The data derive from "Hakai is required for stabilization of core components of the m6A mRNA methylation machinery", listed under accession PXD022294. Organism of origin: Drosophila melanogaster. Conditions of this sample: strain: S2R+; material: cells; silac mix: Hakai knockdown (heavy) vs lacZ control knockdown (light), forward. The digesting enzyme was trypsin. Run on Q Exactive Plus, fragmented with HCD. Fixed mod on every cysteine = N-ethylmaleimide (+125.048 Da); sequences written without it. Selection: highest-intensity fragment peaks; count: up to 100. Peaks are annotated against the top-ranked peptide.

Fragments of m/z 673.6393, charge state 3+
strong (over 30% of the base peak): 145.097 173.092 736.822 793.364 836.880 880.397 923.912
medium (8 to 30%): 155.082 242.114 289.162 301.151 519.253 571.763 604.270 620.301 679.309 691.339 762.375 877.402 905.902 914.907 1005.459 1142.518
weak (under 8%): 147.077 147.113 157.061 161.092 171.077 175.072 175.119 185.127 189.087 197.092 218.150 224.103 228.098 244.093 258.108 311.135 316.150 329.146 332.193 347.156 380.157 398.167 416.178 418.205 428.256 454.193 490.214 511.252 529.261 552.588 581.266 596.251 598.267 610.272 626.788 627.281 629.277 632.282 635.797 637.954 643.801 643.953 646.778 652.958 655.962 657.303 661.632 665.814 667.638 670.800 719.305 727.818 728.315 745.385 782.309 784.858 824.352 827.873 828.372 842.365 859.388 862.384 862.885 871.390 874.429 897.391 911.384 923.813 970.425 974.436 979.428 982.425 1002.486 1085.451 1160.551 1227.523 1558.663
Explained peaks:
| m/z | ion |
|---|---|
| 175.12 | y1 |
| 289.16 | y3 |
| 418.21 | y4 |
| 519.25 | y5 |
| 620.30 | y6 |
| 691.34 | y7 |
| 762.38 | y8 |
| 1005.46 | y10 |
| 635.80 | y12 2+ |
| 679.31 | y13 2+ |
| 736.82 | y14 2+ |
| 793.36 | y15 2+ |
| 836.88 | y16 2+ |
| 880.40 | y17 2+ |
| 923.91 | y18 2+ |
| 974.44 | y19 2+ |
| 173.09 | b2 |
| 347.16 | b4 |
| 1142.52 | b11 |
| 571.76 | b11 2+ |
| 629.28 | b12 2+ |
| 626.79 | y12-H2O 2+ |
| 627.28 | y12-NH3 2+ |
| 670.80 | y13-NH3 2+ |
| 727.82 | y14-H2O 2+ |
| 728.32 | y14-NH3 2+ |
| 784.86 | y15-NH3 2+ |
| 827.87 | y16-H2O 2+ |
| 828.37 | y16-NH3 2+ |
| 871.39 | y17-H2O 2+ |
| 914.91 | y18-H2O 2+ |
| 155.08 | b2-H2O |
| 242.11 | b3-H2O |
| 329.15 | b4-H2O |
| 416.18 | b5-H2O |
| 529.26 | b6-H2O |
| 859.39 | b9-H2O |
| 145.10 | a2 |
| 667.64 | precursor-H2O 3+ |
| 147.08 | internal SS-CO |
| 157.06 | internal SS-H2O |
| 161.09 | internal TS-CO |
| 171.08 | internal TS-H2O |
| 175.07 | internal SS |
| 189.09 | internal TS |
| 244.09 | internal QD |
| 258.11 | internal DAA |
| 316.15 | internal SLD |
ID: ATSSSLDSQHQDAATTEGGR, firm, 99%
Mods: none; Chemical formula: C78H127N27O36; Precursor error: +1.2 ppm; Backbone bonds with an ion: 17 of 19; Source protein: Complex I assembly factor Egm, mitochondrial (Egm, Q5U117); Observed mass: 2017.896 Da; Order taken from the database: Q9-H10